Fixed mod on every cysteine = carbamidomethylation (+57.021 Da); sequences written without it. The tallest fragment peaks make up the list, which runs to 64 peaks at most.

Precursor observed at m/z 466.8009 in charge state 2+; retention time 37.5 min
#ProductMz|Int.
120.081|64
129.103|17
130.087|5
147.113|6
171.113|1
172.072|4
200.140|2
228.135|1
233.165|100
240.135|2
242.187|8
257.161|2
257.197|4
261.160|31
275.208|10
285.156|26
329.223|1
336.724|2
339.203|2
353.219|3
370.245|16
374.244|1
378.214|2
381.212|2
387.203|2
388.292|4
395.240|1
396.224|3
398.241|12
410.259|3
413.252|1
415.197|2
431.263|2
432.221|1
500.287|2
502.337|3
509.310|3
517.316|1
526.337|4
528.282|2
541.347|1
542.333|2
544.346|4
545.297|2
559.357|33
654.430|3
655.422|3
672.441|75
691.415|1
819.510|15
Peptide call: LFLGNLKK
Confidence in the match: firm, 99%
PTMs: none
Monoisotopic mass: 931.5855 Da
Intensity explained: 88%
Bonds covered: 7 of 7
Protein match: Coronin-2A (CORO2A, Q92828)
Taxon: Homo sapiens
Observed mass: 931.587 Da
Order not fixed by the main ion series: none
What each peak is: 120.08 (Imm-F), 129.10 (y1-H2O), 130.09 (y1-NH3), 147.11 (y1), 171.11 (int(LG)), 172.07 (int(GN)), 200.14 (int(NL-CO)), 228.14 (int(NL)), 233.17 (a2), 242.19 (int(LK)), 257.20 (y2-H2O), 261.16 (b2), 275.21 (y2), 285.16 (int(LGN)), 336.72 (y6^2), 374.24 (b3), 388.29 (y3), 398.24 (int(LGNL)), 410.26 (y7^2), 413.25 (b4-H2O), 431.26 (b4), 432.22 (int(FLGN)), 502.34 (y4), 528.28 (b5-NH3), 542.33 (y5-NH3), 559.36 (y5), 655.42 (y6-NH3), 672.44 (y6), 819.51 (y7)

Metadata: The sample under study is from Homo sapiens. Acquired with HCD fragmentation.